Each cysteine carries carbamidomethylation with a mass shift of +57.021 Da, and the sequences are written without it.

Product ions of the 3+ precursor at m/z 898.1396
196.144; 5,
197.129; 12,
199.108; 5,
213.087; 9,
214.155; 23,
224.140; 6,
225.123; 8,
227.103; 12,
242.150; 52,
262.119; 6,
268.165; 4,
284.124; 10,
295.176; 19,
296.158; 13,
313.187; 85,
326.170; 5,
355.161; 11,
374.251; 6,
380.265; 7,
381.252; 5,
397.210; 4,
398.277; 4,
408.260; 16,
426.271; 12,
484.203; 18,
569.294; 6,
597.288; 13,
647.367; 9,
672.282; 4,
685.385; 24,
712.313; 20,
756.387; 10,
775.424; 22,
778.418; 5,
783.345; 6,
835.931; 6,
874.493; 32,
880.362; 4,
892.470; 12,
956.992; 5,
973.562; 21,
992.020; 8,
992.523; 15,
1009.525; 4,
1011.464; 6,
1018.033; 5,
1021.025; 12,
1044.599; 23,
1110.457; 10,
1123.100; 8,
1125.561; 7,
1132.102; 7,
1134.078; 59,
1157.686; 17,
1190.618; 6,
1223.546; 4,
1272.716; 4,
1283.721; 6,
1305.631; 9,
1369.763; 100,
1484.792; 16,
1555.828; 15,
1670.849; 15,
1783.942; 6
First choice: QLALPEGAELDADPDLAVVQCLAKR
Probability: 99%
Modified residues: only the fixed ones | Chemical formula: C116H194N32O39S | Calculated monoisotopic mass: 2691.3902 Da | Error: +2.5 ppm | Intensity explained: 82% | Protein match: Large ribosomal subunit protein bL25 (rplY, Q0RCD5) | Residues: 169-193 | Observed mass: 2691.397 Da | Residues whose order the peaks leave open: Q1-L2, P5-E6, G7-A8, C21-L22, A23-R25
What each peak is: {"374.25": "y(3)", "647.37": "y(5)", "775.42": "y(6)", "874.49": "y(7)", "973.56": "y(8)", "1044.60": "y(9)", "1157.69": "y(10)", "1272.72": "y(11)", "1369.76": "y(12)", "685.39": "y(12)(2+)", "1484.79": "y(13)", "1555.83": "y(14)", "778.42": "y(14)(2+)", "1670.85": "y(15)", "835.93": "y(15)(2+)", "1783.94": "y(16)", "892.47": "y(16)(2+)", "956.99": "y(17)(2+)", "1021.03": "y(19)(2+)", "1134.08": "y(21)(2+)", "1190.62": "y(22)(2+)", "242.15": "b(2)", "313.19": "b(3)", "426.27": "b(4)", "1125.56": "y(21)-17(2+)", "224.14": "b(2)-18", "225.12": "b(2)-17", "295.18": "b(3)-18", "296.16": "b(3)-17", "408.26": "b(4)-18", "1305.63": "b(13)-18", "214.16": "a(2)", "398.28": "a(4)", "199.11": "internal PE-28", "213.09": "internal DP", "227.10": "internal PE", "284.12": "internal PEG", "326.17": "internal PDL", "355.16": "internal PEGA", "397.21": "internal LPEG", "484.20": "internal PEGAE", "597.29": "internal PEGAEL"}

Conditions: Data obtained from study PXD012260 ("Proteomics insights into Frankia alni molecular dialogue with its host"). The sample material stems from Frankia alni ACN14a. Sample details: strain: ACN14a. The proteins were cleaved with trypsin. Instrument | Q Exactive.